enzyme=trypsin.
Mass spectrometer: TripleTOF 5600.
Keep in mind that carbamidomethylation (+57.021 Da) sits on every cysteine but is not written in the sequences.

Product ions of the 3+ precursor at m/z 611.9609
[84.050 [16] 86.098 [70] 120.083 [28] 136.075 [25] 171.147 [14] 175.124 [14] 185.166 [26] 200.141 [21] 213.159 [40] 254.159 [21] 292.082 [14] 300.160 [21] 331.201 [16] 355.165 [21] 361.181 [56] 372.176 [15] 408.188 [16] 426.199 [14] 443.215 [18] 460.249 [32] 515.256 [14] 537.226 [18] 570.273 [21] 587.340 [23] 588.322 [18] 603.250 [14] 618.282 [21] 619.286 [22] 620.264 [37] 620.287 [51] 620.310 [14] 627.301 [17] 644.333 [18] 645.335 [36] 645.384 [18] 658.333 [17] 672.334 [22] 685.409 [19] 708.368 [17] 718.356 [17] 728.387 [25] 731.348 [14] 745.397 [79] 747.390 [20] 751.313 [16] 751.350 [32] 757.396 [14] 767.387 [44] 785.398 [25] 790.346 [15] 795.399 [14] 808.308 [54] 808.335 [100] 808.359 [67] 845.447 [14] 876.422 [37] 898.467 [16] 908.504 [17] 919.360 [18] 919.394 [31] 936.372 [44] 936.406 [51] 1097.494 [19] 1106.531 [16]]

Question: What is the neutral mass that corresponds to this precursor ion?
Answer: Result 1832.861 Da; calc: (m/z − 1.00728) × 3.

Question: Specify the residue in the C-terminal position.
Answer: Arginine (R).

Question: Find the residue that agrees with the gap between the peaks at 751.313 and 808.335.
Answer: A residue mass of 57.021, that of glycine (G), matches the observed gap of 57.022.

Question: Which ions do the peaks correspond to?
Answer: [(86.098, "immonium L/I"), (185.166, "a2"), (213.159, "b2"), (361.181, "y3"), (460.249, "y4"), (603.250, "y5-NH3"), (620.287, "y5"), (728.387, "b7"), (751.313, "y6"), (767.387, "b8-H2O"), (785.398, "b8"), (790.346, "y7-H2O"), (808.335, "y7"), (919.360, "y8-NH3"), (936.406, "y8")]

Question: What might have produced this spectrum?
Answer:
1. VIEGLDTGLQGMCVGER (99%)

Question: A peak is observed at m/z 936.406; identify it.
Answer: The peak at m/z 936.406 belongs to y8, i.e. the last 8 residues (QGMCVGER), charge 1+.

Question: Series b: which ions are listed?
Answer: b2, b7 and b8.

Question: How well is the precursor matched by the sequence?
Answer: -8.3 ppm, based on a calculated m/z of 611.9660.